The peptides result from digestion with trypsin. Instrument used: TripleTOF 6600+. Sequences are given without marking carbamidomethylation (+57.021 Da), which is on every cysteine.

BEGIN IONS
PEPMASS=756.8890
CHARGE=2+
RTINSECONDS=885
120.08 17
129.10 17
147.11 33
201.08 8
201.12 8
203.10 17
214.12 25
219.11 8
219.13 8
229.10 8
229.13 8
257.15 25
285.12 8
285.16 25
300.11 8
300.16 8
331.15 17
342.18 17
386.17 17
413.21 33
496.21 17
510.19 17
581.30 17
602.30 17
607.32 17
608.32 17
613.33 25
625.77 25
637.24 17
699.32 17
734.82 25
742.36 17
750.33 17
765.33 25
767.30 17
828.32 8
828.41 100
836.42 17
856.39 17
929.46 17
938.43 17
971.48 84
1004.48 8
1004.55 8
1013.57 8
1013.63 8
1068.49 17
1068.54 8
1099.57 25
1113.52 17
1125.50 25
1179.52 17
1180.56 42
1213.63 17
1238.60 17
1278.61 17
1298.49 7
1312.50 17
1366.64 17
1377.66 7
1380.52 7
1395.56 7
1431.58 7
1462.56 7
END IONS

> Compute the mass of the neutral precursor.
The expression (m/z − 1.00728) × 2 evaluates to 1511.763 Da.

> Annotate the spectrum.
147.11 is y1, 300.16 is b3, 607.32 is y10²⁺, 613.33 is b6, 742.36 is b7, 971.48 is y8, 1068.49 is b9, 1099.57 is y9, 1125.50 is b10, 1213.63 is y10, 1238.60 is b11, 1366.64 is b12

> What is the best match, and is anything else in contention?
DLANKAEYYGIQK (99%)

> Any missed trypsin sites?
It contains 1, located after K5.

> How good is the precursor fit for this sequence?
The calculated value is m/z 756.8883, and the resulting error is +1.0 ppm.